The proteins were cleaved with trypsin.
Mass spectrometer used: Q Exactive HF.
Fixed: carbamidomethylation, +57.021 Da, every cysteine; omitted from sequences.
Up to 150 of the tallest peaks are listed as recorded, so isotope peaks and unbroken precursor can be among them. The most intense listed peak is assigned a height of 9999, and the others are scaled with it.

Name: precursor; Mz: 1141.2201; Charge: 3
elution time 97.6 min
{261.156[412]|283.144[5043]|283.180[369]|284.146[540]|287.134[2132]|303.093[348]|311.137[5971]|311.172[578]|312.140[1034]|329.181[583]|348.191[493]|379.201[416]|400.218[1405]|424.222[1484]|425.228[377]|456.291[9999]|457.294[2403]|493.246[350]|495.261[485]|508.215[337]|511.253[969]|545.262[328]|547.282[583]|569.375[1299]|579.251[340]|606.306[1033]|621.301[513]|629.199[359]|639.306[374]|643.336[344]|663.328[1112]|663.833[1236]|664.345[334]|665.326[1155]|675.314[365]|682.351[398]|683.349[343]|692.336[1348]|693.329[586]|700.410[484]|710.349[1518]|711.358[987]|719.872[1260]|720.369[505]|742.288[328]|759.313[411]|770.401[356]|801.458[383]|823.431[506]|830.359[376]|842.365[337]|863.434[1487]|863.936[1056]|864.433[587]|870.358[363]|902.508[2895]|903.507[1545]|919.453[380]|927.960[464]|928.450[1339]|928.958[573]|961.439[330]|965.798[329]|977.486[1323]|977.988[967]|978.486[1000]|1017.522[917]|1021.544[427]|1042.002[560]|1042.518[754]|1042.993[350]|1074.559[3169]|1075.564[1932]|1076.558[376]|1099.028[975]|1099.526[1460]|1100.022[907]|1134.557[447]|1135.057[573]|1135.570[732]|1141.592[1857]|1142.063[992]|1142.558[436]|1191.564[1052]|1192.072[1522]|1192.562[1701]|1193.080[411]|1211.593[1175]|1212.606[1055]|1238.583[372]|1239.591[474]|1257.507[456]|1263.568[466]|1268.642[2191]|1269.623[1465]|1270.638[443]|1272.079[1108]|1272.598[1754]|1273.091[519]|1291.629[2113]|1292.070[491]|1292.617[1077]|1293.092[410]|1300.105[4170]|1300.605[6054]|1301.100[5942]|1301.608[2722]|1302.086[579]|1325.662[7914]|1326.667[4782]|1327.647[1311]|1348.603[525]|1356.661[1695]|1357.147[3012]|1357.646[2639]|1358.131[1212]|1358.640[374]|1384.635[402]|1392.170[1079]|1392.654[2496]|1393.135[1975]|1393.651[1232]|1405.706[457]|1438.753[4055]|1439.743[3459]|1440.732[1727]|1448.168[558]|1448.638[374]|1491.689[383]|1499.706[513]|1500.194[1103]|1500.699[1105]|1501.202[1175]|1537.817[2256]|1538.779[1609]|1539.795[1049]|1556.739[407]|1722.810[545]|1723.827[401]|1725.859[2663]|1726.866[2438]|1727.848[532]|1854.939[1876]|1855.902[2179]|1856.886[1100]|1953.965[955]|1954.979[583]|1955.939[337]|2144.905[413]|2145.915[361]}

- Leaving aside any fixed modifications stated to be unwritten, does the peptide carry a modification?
  Nope.

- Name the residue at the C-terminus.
  That is arginine (R).

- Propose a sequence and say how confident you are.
  YFLSQALGCNANEVEGMVIGGHGDTTMIPLAR
Probability correct: 99%
Other candidates: n/a

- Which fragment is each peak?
  * 261.156 = int. FL
* 283.144 = a2
* 284.146 = a2 iso1
* 287.134 = int. SQA
* 311.137 = b2
* 311.172 = int. LSQ-H2O
* 312.140 = b2 iso1
* 329.181 = int. LSQ
* 348.191 = int. FLS
* 400.218 = int. LSQA
* 424.222 = b3
* 425.228 = b3 iso1
* 456.291 = y4
* 457.294 = y4 iso1
* 493.246 = b4-H2O
* 511.253 = b4
* 569.375 = y5
* 606.306 = y11^2+
* 621.301 = b5-H2O
* 639.306 = b5
* 663.328 = y13^2+
* 663.833 = y13^2+ iso1
* 682.351 = a6
* 683.349 = a6 iso1
* 692.336 = b6-H2O
* 693.329 = b6-NH3
* 700.410 = y6
* 710.349 = b6
* 711.358 = b6 iso1
* 719.872 = y14^2+
* 720.369 = y14^2+ iso1
* 801.458 = y7
* 823.431 = b7
* 863.434 = y17^2+
* 863.936 = y17^2+ iso1
* 864.433 = y17^2+ iso2
* 902.508 = y8
* 903.507 = y8 iso1
* 919.453 = y18-NH3^2+
* 927.960 = y18^2+
* 977.486 = y19^2+
* 977.988 = y19^2+ iso1
* 978.486 = y19^2+ iso2
* 1017.522 = y9
* 1042.002 = y20^2+
* 1074.559 = y10
* 1075.564 = y10 iso1
* 1076.558 = y10 iso2
* 1099.028 = y21^2+
* 1099.526 = y21^2+ iso1
* 1100.022 = y21^2+ iso2
* 1134.557 = y22^2+
* 1135.057 = y22^2+ iso1
* 1191.564 = y23^2+
* 1192.072 = y23^2+ iso1
* 1211.593 = y11
* 1212.606 = y11 iso1
* 1268.642 = y12
* 1300.105 = y25^2+
* 1300.605 = y25^2+ iso1
* 1301.100 = y25^2+ iso2
* 1301.608 = y25^2+ iso3
* 1302.086 = b25-H2O^2+
* 1325.662 = y13
* 1326.667 = y13 iso1
* 1356.661 = y26^2+
* 1392.170 = y27^2+
* 1438.753 = y14
* 1439.743 = y14 iso1
* 1499.706 = y29^2+
* 1537.817 = y15
* 1725.859 = y17
* 1726.866 = y17 iso1
* 1854.939 = y18
* 1953.965 = y19
* 1954.979 = y19 iso1

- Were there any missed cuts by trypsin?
  No missed cleavages.

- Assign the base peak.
  Identity of m/z 456.291: y4 - the last 4 residues (PLAR), charge 1+.